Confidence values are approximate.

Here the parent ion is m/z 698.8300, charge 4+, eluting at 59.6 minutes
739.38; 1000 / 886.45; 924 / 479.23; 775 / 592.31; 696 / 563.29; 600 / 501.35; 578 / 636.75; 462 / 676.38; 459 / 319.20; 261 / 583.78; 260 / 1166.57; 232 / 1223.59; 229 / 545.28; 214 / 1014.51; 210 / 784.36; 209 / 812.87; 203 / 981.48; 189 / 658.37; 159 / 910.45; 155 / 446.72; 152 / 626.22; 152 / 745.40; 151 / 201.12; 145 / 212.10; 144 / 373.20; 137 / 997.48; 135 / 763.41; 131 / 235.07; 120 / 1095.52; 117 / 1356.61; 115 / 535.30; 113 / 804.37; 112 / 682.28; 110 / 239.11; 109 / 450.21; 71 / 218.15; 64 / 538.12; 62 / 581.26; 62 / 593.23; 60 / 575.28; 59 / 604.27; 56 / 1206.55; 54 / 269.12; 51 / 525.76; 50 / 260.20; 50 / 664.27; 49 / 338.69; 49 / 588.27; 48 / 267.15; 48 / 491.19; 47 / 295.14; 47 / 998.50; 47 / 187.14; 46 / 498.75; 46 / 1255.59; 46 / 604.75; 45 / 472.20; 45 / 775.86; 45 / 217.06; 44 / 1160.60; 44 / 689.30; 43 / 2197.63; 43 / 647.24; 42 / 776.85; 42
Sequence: HTGPGILSMANAGPNTN(+0.98)GSQFFIC(+57.02)TAK
Confidence: 0.55
Runners-up: HTGPGILSMAN(+0.98)AGPNTNGSQFFIC(+57.02)TAK (0.15); HTGPGILSMANAGPN(+0.98)TNGSQFFIC(+57.02)TAK (0.10)
Protein: Peptidyl-prolyl cis-trans isomerase A (PPIA, P62937); Position in protein: 92-118; Species: Homo sapiens; Measured neutral mass: 2791.291 Da
Peak annotations (top candidate):
- y2, 218.15
- y3, 319.20
- y4, 479.23
- y5, 592.31
- y6, 739.38
- y7, 886.45
- y8, 1014.51
- b2, 239.11
- b5, 450.21
- b6, 563.29
- b7, 676.38
- b7(2+), 338.69
- b8, 763.41
- y2-NH3, 201.12
- y5-NH3, 575.28
- y8-NH3, 997.48
- y8-H2O(2+), 498.75
- y11-H2O, 1255.59
- y12-H2O, 1356.61
- y14-H2O(2+), 784.36
- y15-H2O(2+), 812.87
- b6-H2O, 545.28
- b7-H2O, 658.37
- b8-H2O, 745.40
- b8-H2O(2+), 373.20
- a6, 535.30
- internal PN, 212.10
- internal FF-CO, 267.15
- internal GPN, 269.12
- internal FF, 295.14

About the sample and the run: Species: Homo sapiens. Exosomes/extracellular vesicles isolated from AML blast culture supernatants; proteins digested and analysed by LC-MS/MS on a Q Exactive. Experimental condition: material: exosomes (extracellular vesicles) from AML blasts; clinical group: acute myeloid leukemia; method: LC-MS/MS, Q Exactive. The peptides result from digestion with trypsin. The experiment used HCD for fragmentation.